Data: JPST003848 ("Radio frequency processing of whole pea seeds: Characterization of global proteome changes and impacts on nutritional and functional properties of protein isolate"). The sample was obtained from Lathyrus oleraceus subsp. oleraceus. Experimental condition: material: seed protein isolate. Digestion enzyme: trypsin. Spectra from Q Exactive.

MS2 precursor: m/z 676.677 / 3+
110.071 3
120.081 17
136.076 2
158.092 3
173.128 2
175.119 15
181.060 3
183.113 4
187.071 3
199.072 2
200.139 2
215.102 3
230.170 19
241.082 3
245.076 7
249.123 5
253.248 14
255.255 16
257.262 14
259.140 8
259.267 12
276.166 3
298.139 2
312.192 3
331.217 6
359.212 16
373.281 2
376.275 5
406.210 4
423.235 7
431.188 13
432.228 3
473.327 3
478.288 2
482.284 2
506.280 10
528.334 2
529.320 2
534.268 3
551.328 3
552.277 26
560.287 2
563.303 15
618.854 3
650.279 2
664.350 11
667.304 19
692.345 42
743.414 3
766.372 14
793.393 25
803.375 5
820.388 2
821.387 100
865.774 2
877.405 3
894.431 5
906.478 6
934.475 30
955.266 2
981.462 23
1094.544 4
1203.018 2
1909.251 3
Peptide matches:
- [+229.1629]-EFGEELLSQVDEFTR (almost certain)
Mods: a TMT 6/10/11-plex tag on the N-terminus
Calculated mass: 2027.0050 Da
Intensity explained: 77%
Protein match: glutathione transferase (KIW84_061882, A0A9D4W5S9)
Neutral mass: 2027.009 Da
Order taken from the database: none
Annotated peaks: 120.081 Imm-F, 158.092 y1-NH3, 175.119 y1, 187.071 int. GE, 215.102 int. VD, 230.170 cleaved tag, 245.076 int. DE, 249.123 int. FT, 259.140 y2-NH3, 276.166 y2, 331.217 a1, 359.212 b1, 406.210 y3-NH3, 423.235 y3, 478.288 a2, 506.280 b2, 534.268 y4-H2O, 552.277 y4, 563.303 b3, 650.279 y5-NH3, 664.350 a4, 667.304 y5, 692.345 b4, 766.372 y6, 793.393 a5, 803.375 b5-H2O, 821.387 b5, 877.405 y7-NH3, 894.431 y7, 906.478 a6, 934.475 b6, 981.462 y8, 1094.544 y9